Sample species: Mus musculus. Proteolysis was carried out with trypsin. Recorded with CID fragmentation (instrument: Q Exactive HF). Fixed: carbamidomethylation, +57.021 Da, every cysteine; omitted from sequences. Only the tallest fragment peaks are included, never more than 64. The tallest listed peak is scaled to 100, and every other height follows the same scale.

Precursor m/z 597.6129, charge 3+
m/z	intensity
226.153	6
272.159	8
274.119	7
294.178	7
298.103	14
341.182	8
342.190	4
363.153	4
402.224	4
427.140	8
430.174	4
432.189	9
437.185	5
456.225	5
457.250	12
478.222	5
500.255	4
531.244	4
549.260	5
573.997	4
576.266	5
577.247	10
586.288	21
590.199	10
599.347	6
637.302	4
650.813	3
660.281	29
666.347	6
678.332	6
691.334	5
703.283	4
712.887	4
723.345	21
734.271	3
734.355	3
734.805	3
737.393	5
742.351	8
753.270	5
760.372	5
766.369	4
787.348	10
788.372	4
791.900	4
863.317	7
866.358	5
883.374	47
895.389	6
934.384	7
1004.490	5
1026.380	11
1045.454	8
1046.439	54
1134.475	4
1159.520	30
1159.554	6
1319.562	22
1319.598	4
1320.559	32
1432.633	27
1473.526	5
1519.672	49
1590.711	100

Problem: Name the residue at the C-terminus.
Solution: Lysine (K).

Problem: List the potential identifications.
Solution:
1) SLASLCLYCHEYFK (firm)

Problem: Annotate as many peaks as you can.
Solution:
y(2) 294.178
y(3) 457.250
y(4) 586.288
y(5) 723.345
y(6) 883.374
y(7) 1046.439
y(8) 1159.520
y(9) 1319.562
y(9)²⁺ 660.281
y(10) 1432.633
y(11) 1519.672
y(12) 1590.711
b(3) 272.159
y(6)-NH3 866.358
y(12)-NH3²⁺ 787.348
b(4)-H2O 341.182
int LC 274.119
int CHE 427.140
int HEY 430.174
int ASLC 432.189
int CLY 437.185
int YCHE 590.199
y(9) 13C 1320.559

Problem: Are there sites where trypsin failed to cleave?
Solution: No site was missed.